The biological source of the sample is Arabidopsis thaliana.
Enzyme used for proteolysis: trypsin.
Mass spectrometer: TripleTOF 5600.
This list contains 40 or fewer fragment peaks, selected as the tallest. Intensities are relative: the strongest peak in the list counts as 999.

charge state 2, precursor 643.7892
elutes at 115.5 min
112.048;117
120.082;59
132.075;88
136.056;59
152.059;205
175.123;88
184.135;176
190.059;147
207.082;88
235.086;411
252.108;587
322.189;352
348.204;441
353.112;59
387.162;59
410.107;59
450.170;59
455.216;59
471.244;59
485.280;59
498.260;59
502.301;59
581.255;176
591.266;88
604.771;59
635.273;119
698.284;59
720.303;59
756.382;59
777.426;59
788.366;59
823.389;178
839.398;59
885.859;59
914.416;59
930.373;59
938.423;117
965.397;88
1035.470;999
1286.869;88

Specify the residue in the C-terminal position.
R, arginine.

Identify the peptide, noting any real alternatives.
NHPDLEGSDFR, 99%

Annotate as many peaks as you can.
1035.470,y9
252.108,b2
235.086,b2-NH3
322.189,y2
823.389,y7
581.255,y5
635.273,precursor-NH3++
938.423,y8
175.123,y1
965.397,b9
120.082,F immonium
455.216,internal PDLE